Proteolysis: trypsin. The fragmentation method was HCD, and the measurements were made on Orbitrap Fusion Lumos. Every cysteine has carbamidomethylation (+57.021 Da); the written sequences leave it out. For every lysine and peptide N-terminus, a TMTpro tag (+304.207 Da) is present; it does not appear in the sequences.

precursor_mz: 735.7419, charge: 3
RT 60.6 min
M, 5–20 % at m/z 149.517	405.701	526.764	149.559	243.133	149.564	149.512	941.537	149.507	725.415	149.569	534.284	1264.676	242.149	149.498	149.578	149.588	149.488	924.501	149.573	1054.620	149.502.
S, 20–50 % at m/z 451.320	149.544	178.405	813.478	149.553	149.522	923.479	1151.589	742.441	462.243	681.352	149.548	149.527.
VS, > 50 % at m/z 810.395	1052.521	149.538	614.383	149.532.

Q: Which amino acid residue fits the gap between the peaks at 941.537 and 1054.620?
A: For a gap of 113.083, the match is leucine or isoleucine (L/I), with residue mass 113.084.

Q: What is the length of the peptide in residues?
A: It has 13 residues.

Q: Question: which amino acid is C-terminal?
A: Lysine, i.e. K.

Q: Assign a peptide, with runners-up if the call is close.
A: DNFELEVLQAQYK
Reliability: 0.99

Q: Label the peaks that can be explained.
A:
- y1, 451.32
- y2, 614.38
- y3, 742.44
- y4, 813.48
- y5, 941.54
- y6, 1054.62
- b2, 534.28
- b3, 681.35
- b4, 810.40
- b5, 923.48
- b6, 1052.52
- b7, 1151.59
- b8, 1264.68
- y3-NH3, 725.42
- internal-LQ, 242.15
- internal-EL, 243.13

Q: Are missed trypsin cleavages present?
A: No site was missed.

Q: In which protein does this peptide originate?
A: ATR-interacting protein (ATRIP, Q8WXE1), residues 110 to 122.

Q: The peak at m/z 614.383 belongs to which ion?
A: The peak at m/z 614.383 belongs to y2, i.e. the last 2 residues (YK), charge 1+.